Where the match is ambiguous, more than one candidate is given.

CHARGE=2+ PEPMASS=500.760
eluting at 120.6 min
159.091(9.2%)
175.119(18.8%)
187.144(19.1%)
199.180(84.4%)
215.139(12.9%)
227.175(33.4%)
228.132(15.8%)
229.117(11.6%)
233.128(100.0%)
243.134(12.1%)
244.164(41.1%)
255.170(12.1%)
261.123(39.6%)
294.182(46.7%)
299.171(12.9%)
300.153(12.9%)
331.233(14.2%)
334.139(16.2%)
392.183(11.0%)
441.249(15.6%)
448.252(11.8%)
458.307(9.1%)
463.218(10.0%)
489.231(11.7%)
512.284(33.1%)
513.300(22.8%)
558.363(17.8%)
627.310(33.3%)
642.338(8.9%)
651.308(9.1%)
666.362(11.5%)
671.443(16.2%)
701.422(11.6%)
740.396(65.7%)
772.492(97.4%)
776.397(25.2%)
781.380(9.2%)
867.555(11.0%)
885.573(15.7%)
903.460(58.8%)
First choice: PYIDAFFK (very strong)
Calculated mass: 999.5066 Da
From protein: Superoxide dismutase [Fe] (sodB, O67470)
Taxon: Aquifex aeolicus
Order not fixed by the main ion series: F7-K8
Identified fragments: 294.182 (y2); 441.249 (y3); 512.284 (y4); 627.310 (y5); 740.396 (y6); 903.460 (y7); 261.123 (b2); 489.231 (b4); 233.128 (a2); 300.153 (internal-IDA); 334.139 (internal-DAF); 392.183 (internal-YID); 463.218 (internal-YIDA)

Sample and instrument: The sample comes from Aquifex aeolicus. Proteins were digested with trypsin. Fragmentation was carried out by HCD, with Q Exactive as the instrument.